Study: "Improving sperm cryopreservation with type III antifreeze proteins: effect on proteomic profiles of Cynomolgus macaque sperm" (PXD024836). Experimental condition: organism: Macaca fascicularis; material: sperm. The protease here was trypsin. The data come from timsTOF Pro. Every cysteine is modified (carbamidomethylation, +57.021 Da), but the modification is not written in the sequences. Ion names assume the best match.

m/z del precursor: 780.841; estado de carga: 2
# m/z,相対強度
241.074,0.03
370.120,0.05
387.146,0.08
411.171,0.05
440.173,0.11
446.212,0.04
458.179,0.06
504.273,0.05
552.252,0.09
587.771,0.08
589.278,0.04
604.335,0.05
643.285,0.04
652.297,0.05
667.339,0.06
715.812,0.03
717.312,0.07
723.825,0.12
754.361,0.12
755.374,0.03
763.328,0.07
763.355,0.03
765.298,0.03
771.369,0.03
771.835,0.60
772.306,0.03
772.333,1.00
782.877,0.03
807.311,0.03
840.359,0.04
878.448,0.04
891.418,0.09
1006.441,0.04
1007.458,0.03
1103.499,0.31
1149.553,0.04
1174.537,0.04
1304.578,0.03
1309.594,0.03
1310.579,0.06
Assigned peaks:
504.273,y4
667.339,y5
754.361,y6
891.418,y7
446.212,y7^2
1006.441,y8
1103.499,y9
552.252,y9^2
1174.537,y10
587.771,y10^2
652.297,y11^2
387.146,b3
458.179,b4
807.311,b7
643.285,y11-H2O^2
241.074,b2-NH3
370.120,b3-NH3
440.173,b4-H2O
771.835,precursor-H2O^2
772.333,precursor-NH3^2
First choice: QEEAPDHSYESLR
Probability correct: 99%
Alternatives: n/a
Modifications: none | Formula: C65H97N19O26 | Bond coverage: 8 of 12 | Specificity: one end was not made by the enzyme | Order taken from the database: Q1-E2, E10-R13